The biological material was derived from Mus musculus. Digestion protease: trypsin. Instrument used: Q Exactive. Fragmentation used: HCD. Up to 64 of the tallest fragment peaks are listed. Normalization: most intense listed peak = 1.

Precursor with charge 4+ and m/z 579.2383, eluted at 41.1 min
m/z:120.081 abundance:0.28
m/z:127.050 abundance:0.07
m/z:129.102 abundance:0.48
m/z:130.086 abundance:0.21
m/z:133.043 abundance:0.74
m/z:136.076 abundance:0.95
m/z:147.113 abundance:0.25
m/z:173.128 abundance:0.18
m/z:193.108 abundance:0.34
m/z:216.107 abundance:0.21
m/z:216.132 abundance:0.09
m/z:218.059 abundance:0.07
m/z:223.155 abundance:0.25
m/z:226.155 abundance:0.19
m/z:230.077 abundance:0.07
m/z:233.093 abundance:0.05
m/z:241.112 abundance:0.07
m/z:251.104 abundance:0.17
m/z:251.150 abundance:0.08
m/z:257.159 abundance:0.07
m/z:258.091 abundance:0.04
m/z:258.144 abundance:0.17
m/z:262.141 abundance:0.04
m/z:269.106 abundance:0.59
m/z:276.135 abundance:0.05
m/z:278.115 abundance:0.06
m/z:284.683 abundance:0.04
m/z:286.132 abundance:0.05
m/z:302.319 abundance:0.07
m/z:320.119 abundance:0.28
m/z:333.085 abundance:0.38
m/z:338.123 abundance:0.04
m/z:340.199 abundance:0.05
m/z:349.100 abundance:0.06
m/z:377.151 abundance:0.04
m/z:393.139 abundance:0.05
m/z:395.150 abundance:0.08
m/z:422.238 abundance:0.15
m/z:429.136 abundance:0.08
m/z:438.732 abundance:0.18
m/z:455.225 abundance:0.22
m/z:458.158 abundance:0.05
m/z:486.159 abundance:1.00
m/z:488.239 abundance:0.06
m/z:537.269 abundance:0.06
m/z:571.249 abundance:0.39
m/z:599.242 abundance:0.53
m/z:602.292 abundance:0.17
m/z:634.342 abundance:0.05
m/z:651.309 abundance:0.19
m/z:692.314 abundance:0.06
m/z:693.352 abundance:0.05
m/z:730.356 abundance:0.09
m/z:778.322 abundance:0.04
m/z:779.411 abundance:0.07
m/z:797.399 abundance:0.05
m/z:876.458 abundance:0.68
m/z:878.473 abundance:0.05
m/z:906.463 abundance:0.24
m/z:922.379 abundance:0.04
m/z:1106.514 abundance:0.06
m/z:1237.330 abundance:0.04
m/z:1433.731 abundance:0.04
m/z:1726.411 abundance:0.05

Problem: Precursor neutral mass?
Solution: Neutral mass: 2312.924 Da; formula: (m/z − 1.00728) × 4.

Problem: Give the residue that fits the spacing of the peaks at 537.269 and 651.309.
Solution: Taking the difference yields 114.040, in agreement with asparagine (N), residue mass 114.043.

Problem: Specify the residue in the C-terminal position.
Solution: K, lysine.

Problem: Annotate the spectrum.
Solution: immonium F (120.081) | y1-H2O (129.102) | y1-NH3 (130.086) | immonium C(cam) (133.043) | immonium Y (136.076) | y1 (147.113) | internal C(+57.02)G (218.059) | internal PK (226.155) | internal ND (230.077) | a2 (241.112) | y2-H2O (257.159) | y2-NH3 (258.144) | b2 (269.106) | internal FQ (276.135) | internal YN (278.115) | internal C(+57.02)GD (333.085) | internal PKN (340.199) | internal MC(+57.02)G (349.100) | internal DYN (393.139) | y3 (422.238) | b3 (429.136) | y7(2+) (438.732) | internal DPKN (455.225) | b4 (486.159) | y4 (537.269) | a5 (571.249) | b5 (599.242) | internal PKNDF (602.292) | y5 (651.309) | y11(2+) (692.314) | internal PKNDFQ (730.356) | y6 (779.411) | y7 (876.458) | y9 (1106.514)

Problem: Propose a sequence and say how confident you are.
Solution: HMC(+57.02)GLC(+57.02)GDYNDDPKNDFQK 0.99

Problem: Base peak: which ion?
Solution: The m/z 486.159 peak is b4, meaning the first 4 residues (HMCG), charge 1+.

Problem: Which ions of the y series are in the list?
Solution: y1, y3, y4, y5, y6, y7, y9 and y11.

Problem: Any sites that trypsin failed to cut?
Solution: 1, namely after K14.